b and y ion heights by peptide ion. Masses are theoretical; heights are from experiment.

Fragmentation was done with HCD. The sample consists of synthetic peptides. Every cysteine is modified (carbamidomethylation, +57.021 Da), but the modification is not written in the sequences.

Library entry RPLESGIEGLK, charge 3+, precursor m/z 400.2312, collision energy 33
[147.11,92] <y1>
[159.11,2] <y3++>
[254.16,73] <b2>
[260.20,36] <y2>
[317.22,64] <y3>
[352.20,2] <y7++>
[367.25,100] <b3>
[446.26,89] <y4>
[496.29,54] <b4>
[559.34,25] <y5>
[583.32,8] <b5>
[616.37,44] <y6>
[640.34,71] <b6>
[703.40,46] <y7>
[753.43,6] <b7>
[832.44,3] <y8>

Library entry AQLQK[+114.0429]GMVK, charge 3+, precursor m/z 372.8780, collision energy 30
[147.11,81] <y1>
[200.10,100] <b2>
[246.18,40] <y2>
[313.19,16] <b3>
[338.69,4] <y5++>
[377.22,13] <y3>
[434.24,88] <y4>
[441.25,5] <b4>
[459.27,16] <y7++>
[676.38,43] <y5>
[804.44,19] <y6>

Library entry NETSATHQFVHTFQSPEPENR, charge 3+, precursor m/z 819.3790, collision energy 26
[175.12,11] <y1>
[244.09,67] <b2>
[289.16,44] <y2>
[515.26,56] <y4>
[626.79,44] <b11++>
[671.31,44] <y11++>
[677.31,44] <b12++>
[741.35,100] <y6>
[750.85,33] <b13++>
[814.88,67] <b14++>
[828.38,67] <y7>
[858.39,78] <b15++>
[926.94,33] <y15++>
[956.44,67] <y8>
[971.44,33] <b17++>
[977.46,44] <y16++>
[1012.98,33] <y17++>
[1016.44,11] <b9>
[1056.50,78] <y18++>
[1084.49,11] <b19++>
[1103.51,44] <y9>
[1107.02,100] <y19++>
[1115.51,44] <b10>
[1204.56,33] <y10>
[1341.62,11] <y11>